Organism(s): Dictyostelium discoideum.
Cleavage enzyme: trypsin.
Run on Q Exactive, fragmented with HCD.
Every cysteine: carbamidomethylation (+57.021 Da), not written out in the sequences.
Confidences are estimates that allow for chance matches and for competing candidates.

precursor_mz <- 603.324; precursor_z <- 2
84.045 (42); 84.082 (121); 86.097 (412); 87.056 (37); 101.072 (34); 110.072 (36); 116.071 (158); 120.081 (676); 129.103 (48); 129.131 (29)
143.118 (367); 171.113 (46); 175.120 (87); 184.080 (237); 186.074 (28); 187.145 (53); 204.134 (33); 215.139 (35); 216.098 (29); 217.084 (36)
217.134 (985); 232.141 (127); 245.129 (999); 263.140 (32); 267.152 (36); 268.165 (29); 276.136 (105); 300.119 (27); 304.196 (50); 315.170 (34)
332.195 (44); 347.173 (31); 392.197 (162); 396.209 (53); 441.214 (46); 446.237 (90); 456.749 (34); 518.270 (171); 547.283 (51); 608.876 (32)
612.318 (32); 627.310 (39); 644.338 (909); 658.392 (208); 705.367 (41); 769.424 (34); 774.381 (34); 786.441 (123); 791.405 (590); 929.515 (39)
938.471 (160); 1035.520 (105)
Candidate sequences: {"GIPFFPTNQGK": "99%"}
PTMs: none
Share of listed intensity explained: 79%
Protein's organism: Dictyostelium discoideum
Measured neutral mass: 1204.633 Da
Residues whose order the peaks leave open: G1-I2, G10-K11
Fragment matches: y2 204.134, y3 332.195, y4 446.237, y5 547.283, y6 644.338, y7 791.405, y7^2+ 396.209, y8 938.471, y9 1035.520, y9^2+ 518.270, b2 171.113, b3 268.165, y1-H2O 129.103, y3-NH3 315.170, y6-NH3 627.310, y7-NH3 774.381, a2 143.118, int. TN 216.098, int. PF-CO 217.134, int. PF 245.129, int. PFF 392.197, imm Q-NH3 84.045, imm K-NH3 84.082, imm L/I 86.097, imm N 87.056, imm Q 101.072, imm F 120.081